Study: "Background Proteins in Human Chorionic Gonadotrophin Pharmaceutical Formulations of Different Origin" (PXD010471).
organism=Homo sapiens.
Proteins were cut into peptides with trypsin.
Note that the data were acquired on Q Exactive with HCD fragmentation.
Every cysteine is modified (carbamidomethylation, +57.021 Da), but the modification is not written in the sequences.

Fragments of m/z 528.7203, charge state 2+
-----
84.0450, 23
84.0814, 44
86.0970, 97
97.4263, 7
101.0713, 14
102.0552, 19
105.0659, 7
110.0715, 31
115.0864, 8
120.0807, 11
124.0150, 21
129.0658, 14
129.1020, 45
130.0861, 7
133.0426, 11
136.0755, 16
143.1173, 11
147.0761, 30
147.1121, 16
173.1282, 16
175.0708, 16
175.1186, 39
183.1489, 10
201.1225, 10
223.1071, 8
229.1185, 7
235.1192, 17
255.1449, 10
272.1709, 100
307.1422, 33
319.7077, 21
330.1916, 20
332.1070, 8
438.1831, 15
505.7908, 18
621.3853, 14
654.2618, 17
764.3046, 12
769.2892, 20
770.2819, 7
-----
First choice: SSLDSEMCK
Estimated confidence: 99%
Competing matches: none
PTMs: only the fixed ones; Molecular formula: C40H69N11O18S2; Monoisotopic mass: 1055.4263 Da; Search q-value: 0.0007; Protein match: Serine protease inhibitor Kazal-type 5 (SPINK5, Q9NQ38); Protein positions: 986-994; Observed mass: 1055.426 Da; Cleavage: one end was not made by the enzyme
What each peak is:
Imm-L/I: 86.10
y1-H2O+: 129.10
Imm-K-NH3: 84.08
y2+: 307.14
a2+: 147.08
Imm-E-H2O: 84.05
y6+: 769.29
Imm-E: 102.06
y5+: 654.26
b2+: 175.07
y1+: 147.11
y3+: 438.18
Imm-C(cam): 133.04
int DSE: 332.11
y1-NH3+: 130.09